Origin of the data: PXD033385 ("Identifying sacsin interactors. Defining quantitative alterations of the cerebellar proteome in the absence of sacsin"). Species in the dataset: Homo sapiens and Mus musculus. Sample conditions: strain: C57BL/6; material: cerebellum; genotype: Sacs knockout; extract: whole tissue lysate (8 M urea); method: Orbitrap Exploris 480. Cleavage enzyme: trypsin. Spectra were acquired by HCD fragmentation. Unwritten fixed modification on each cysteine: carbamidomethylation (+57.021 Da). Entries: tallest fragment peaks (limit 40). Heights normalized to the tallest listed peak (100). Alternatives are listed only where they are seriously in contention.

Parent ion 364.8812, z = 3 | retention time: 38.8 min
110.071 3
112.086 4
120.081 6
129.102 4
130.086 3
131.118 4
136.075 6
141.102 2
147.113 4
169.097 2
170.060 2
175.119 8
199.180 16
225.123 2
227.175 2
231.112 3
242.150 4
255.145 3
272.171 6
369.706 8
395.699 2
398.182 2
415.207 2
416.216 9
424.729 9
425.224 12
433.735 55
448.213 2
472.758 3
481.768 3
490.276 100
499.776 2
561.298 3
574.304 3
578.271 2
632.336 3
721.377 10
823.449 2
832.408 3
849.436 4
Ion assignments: y(7)(2+) = 490.276; y(6)(2+) = 433.735; a(2) = 199.180; y(6)-NH3(2+) = 425.224; y(5)-NH3 = 721.377; y(1) = 175.119; y(5)(2+) = 369.706; y(2) = 272.171; imm. F = 120.081; imm. Y = 136.075; internal-LQ = 242.150; y(6)-NH3 = 849.436; imm. R-NH3 = 112.086; y(2)-NH3 = 255.145; y(4)-NH3 = 574.304; y(7)-NH3(2+) = 481.768; b(2) = 227.175
Candidate: LLQFRYPR - 99%
Modifications: none; Chemical formula: C52H81N15O11; Precursor error: -2.0 ppm; From protein: Phosphatidylserine lipase ABHD16A (Abhd16a, Q9Z1Q2); Location: 453-460; Species: Mus musculus; Order taken from the database: F4-Y6